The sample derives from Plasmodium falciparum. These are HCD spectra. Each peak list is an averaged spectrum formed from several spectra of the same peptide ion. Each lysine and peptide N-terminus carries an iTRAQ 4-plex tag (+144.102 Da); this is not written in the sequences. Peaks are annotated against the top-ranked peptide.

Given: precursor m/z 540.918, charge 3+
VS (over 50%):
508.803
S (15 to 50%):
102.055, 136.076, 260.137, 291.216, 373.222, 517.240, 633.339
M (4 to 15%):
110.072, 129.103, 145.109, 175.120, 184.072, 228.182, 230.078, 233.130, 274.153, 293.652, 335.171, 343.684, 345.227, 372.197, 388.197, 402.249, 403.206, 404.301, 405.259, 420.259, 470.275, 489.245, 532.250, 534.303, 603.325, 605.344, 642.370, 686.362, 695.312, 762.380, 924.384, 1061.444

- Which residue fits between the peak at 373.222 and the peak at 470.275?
  The step is 97.053; proline (P) has residue mass 97.053 and matches it.

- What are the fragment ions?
  291.216 y1 +K
420.259 y2 +E
534.303 y3 +N
260.137 b1 +D
373.222 b2 +I
470.275 b3 +P
633.339 b4 +Y
762.380 b5 +E
402.249 y2-18
603.325 y4-98
345.227 a2
605.344 a4
102.055 imm(E)
136.076 imm(Y)
145.109 cleaved tag

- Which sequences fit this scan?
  {"DIPYEGTS[Phospho]NEK": 0.85, "DIPYEGT[Phospho]SNEK": 0.10}

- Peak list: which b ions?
  b1, b2, b3, b4 and b5.

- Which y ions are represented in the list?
  y1, y2 and y3.

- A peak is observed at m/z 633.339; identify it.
  You are looking at b4 at m/z 633.339, which corresponds to the first 4 residues (DIPY), charge 1+.